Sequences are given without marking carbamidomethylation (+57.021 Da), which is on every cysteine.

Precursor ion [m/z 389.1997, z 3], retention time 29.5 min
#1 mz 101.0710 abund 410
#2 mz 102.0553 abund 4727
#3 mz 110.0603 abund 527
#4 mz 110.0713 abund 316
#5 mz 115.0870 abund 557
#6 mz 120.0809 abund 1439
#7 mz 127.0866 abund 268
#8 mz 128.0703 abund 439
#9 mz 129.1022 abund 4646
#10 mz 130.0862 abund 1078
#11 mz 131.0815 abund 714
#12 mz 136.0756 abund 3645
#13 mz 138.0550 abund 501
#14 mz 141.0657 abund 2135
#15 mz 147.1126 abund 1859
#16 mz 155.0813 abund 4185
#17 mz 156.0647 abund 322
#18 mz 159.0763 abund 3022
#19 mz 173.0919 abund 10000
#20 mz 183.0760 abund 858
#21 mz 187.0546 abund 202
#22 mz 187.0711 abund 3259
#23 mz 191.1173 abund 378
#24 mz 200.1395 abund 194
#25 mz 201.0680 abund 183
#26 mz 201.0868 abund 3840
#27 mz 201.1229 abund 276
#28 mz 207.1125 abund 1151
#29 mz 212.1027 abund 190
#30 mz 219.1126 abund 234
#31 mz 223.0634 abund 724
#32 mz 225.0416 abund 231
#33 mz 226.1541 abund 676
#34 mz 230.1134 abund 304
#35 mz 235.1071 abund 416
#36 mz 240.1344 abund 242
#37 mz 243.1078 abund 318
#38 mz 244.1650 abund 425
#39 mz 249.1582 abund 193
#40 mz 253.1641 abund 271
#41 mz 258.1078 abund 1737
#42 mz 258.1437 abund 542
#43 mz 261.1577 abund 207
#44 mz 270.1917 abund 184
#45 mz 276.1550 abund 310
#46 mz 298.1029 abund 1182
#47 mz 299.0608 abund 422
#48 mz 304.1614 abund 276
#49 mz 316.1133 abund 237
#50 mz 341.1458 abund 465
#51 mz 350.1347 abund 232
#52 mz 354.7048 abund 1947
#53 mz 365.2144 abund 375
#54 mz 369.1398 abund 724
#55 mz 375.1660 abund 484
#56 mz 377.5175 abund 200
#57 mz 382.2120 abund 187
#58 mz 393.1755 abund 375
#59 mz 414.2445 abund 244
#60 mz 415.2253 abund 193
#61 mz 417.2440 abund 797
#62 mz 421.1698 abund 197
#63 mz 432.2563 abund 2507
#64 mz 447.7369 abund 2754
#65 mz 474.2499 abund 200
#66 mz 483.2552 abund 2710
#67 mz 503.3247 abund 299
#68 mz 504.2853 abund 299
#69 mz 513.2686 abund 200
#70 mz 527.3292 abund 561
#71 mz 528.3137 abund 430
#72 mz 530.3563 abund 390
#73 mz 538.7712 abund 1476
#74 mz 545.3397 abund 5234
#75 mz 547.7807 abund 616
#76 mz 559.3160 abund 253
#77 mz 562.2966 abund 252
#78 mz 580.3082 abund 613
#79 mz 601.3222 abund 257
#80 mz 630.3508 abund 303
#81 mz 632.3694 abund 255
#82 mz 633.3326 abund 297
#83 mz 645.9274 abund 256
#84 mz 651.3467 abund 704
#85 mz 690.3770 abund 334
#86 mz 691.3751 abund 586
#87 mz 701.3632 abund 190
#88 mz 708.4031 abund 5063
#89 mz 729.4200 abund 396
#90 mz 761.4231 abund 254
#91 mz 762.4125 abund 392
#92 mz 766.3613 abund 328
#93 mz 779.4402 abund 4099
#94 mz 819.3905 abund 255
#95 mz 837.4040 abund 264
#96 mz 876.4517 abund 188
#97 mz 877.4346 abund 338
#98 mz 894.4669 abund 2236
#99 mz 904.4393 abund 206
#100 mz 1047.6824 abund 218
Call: AEADAYIREK (very strong, 99%)
Modified residues: none
Calculated mass: 1164.5775 Da
Precursor mass error: -0.2 ppm
Matched intensity: 74%
Bond coverage: 9 of 9
Protein match: Microtubule-associated protein 1B (MAP1B, P46821)
Residues: 980-989
Species: Homo sapiens
Measured neutral mass: 1164.577 Da
Ions assigned:
147.1126,y1
276.1550,y2
432.2563,y3
545.3397,y4
708.4031,y5
354.7048,y5++
779.4402,y6
894.4669,y7
447.7369,y7++
483.2552,y8++
547.7807,y9++
201.0868,b2
129.1022,y1-H2O
130.0862,y1-NH3
258.1437,y2-H2O
414.2445,y3-H2O
415.2253,y3-NH3
527.3292,y4-H2O
528.3137,y4-NH3
691.3751,y5-NH3
761.4231,y6-H2O
762.4125,y6-NH3
876.4517,y7-H2O
877.4346,y7-NH3
474.2499,y8-H2O++
538.7712,y9-H2O++
183.0760,b2-H2O
369.1398,b4-H2O
173.0919,a2
159.0763,internal AD-CO
187.0711,internal AD
207.1125,internal AY-CO
235.1071,internal AY
258.1078,internal ADA
270.1917,internal IR
298.1029,internal EAD-H2O
316.1133,internal EAD
350.1347,internal DAY
421.1698,internal ADAY
562.2966,internal YIRE
102.0553,immonium E
136.0756,immonium Y

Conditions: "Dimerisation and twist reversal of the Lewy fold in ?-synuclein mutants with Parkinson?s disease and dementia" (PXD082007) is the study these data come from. Sample from Homo sapiens. Sample details: material: brain; extract: sarkosyl-insoluble fraction; method: label-free LC-MS/MS, Q Exactive Plus. The protein sample was treated with trypsin for digestion. MS/MS fragmentation: HCD.